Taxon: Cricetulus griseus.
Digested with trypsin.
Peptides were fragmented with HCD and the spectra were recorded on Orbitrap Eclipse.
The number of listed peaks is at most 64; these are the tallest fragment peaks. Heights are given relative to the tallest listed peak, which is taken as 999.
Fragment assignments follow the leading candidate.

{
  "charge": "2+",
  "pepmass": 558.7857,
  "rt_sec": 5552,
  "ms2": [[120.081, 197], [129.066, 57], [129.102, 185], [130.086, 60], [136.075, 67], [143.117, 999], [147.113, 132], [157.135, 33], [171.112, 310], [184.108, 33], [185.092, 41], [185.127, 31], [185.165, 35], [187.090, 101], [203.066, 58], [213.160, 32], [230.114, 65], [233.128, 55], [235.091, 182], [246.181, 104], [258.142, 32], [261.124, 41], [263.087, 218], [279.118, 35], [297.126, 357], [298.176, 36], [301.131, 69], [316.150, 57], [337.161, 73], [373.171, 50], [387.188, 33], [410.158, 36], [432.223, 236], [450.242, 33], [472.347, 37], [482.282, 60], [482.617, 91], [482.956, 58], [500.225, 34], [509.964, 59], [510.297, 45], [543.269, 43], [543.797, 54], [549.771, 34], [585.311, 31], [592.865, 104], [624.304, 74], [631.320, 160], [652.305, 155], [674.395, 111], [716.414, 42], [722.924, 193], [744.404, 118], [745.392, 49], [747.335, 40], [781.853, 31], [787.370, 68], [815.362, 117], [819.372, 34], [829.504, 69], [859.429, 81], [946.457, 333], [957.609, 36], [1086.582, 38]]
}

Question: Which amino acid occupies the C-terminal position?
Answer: It is leucine or isoleucine (L/I).

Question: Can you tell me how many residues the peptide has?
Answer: 10 residues long.

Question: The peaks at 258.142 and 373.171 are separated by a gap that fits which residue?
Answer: The peaks are 115.029 apart, matching aspartate (D) with residue mass 115.027.

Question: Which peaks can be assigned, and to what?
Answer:
432.223 → y3 +HYL
631.320 → y5 +AQ
744.404 → y6 +L
859.429 → y7 +D
946.457 → y8 +S
171.112 → b2 +GI
258.142 → b3 +S
373.171 → b4 +D
143.117 → a2
316.150 → int ISD
337.161 → int AQH
387.188 → int SDLA
450.242 → int LAQH
500.225 → int AQHY
136.075 → Imm-Y

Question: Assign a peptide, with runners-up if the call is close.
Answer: GISDLAQHYL, confident